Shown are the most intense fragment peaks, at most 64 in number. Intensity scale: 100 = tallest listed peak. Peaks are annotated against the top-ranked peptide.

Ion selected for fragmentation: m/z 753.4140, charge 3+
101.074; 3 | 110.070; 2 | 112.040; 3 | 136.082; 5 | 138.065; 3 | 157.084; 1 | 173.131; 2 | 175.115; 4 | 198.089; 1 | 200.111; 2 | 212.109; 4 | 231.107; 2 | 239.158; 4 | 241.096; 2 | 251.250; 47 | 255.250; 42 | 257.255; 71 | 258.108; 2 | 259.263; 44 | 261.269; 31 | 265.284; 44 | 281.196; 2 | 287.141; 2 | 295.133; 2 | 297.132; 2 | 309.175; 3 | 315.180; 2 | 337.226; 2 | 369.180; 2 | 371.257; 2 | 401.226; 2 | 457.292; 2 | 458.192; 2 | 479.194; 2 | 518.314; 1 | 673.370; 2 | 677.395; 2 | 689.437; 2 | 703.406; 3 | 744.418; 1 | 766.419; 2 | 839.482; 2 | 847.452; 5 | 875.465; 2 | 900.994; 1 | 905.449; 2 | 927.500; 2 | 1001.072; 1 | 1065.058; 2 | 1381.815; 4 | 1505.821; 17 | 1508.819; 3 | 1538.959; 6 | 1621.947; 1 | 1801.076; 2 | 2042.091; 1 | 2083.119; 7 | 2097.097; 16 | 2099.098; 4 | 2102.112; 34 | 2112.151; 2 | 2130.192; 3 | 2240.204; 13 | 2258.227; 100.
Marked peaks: 258.108 b2 | 458.192 b4 | 518.314 y6²⁺ | 1001.072 y12²⁺ | 1538.959 y8 | 1801.076 y10 | 2112.151 y13-NH3
ID: (ac)-SQAEFDK(tmtpro)AAEEVK(tmtpro)R
Estimated probability: 0.90
Mods: acetylation on the N-terminus, a TMTpro tag on K7 and a TMTpro tag on K13
Monoisotopic mass: 2257.2200 Da
Precursor mass error: +0.1 ppm
Intensity explained: 3%
Cleavages seen: 4 of 13
Order not shown by the fragments: S1-Q2, A3-E4, F5-D6, K7-A8, A9-R14

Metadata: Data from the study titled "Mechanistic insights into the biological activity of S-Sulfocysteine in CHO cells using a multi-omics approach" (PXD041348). The origin of the sample is Cricetulus griseus. Cleaved with trypsin. Instrument for these spectra: timsTOF Pro.